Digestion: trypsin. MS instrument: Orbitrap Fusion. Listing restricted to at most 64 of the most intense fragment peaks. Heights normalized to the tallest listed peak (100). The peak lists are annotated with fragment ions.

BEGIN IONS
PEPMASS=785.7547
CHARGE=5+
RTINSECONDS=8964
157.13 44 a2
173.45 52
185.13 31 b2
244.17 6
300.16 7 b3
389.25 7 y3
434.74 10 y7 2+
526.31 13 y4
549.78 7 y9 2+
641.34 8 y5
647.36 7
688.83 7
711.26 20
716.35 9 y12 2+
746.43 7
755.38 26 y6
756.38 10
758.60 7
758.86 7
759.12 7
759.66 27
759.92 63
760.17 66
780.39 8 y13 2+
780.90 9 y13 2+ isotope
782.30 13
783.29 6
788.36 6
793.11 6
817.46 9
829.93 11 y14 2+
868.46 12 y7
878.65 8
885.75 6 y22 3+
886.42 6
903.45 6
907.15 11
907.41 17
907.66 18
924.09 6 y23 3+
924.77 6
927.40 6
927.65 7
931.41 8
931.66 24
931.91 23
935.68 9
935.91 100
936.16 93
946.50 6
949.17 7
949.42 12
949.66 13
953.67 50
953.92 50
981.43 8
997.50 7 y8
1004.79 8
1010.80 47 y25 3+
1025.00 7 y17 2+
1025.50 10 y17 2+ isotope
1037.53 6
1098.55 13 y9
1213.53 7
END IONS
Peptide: LADDDDLHPYDTEDNFDQFVKDFATEINDHTIR (prob. 98%)
Modifications: none
Calculated monoisotopic mass: 3923.7398 Da
Cleavages seen: 16 of 32
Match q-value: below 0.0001
Protein's organism: [Clostridium] asparagiforme